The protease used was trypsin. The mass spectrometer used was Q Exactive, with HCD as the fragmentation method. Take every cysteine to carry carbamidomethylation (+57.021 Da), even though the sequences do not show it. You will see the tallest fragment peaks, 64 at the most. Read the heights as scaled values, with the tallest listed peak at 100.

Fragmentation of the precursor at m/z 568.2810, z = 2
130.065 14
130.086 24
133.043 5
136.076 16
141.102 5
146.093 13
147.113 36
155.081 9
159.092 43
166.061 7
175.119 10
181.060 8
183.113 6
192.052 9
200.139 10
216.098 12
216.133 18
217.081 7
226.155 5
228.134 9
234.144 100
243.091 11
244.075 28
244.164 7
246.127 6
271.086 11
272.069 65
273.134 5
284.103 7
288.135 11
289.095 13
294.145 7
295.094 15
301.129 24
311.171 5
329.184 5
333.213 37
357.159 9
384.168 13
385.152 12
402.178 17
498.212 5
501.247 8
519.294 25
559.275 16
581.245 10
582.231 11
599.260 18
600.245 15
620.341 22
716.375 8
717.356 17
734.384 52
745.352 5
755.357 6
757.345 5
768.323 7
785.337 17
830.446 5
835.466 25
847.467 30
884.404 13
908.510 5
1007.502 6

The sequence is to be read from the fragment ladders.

Precursor record: m/z 568.2810 | charge 2+ | neutral mass 1134.547 Da.

y series, C-terminal residue first, counted from water plus a proton (19.018):
y1 147.113: +128.095 = K
y2 234.144: +87.031 = S
y3 333.213: +99.069 = V
y4 519.294: +186.081 = W
y5 620.341: +101.047 = T
y6 734.384: +114.043 = N
y7 847.467: +113.083 = L/I
y8 1007.502: +160.035 = C(+57.02)
Last y -> MH+ (whole peptide): 128.05 = Q

b series, N-terminal end first, starting from the mass of a proton (1.007):
b2 289.095: +288.088 = a gap that fits C(+57.02) + Q (order open)
b3 402.178: +113.083 = L/I

QCINTWVSK matches; calculated mass 1134.549 Da. These steps cannot tell L from I.

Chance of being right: 99%
Matched peaks: 147.113 is y(1) | 234.144 is y(2) | 333.213 is y(3) | 519.294 is y(4) | 620.341 is y(5) | 734.384 is y(6) | 847.467 is y(7) | 1007.502 is y(8) | 289.095 is b(2) | 402.178 is b(3) | 130.086 is y(1)-NH3 | 216.133 is y(2)-H2O | 716.375 is y(6)-H2O | 717.356 is y(6)-NH3 | 830.446 is y(7)-NH3 | 271.086 is b(2)-H2O | 272.069 is b(2)-NH3 | 384.168 is b(3)-H2O | 385.152 is b(3)-NH3 | 498.212 is b(4)-H2O | 599.260 is b(5)-H2O | 600.245 is b(5)-NH3 | 785.337 is b(6)-H2O | 884.404 is b(7)-H2O | 559.275 is precursor-H2O++ | 200.139 is int(IN-CO) | 216.098 is int(NT) | 228.134 is int(IN) | 288.135 is int(TW) | 311.171 is int(INT-H2O) | 329.184 is int(INT) | 501.247 is int(NTWV) | 133.043 is immonium C(cam) | 159.092 is immonium W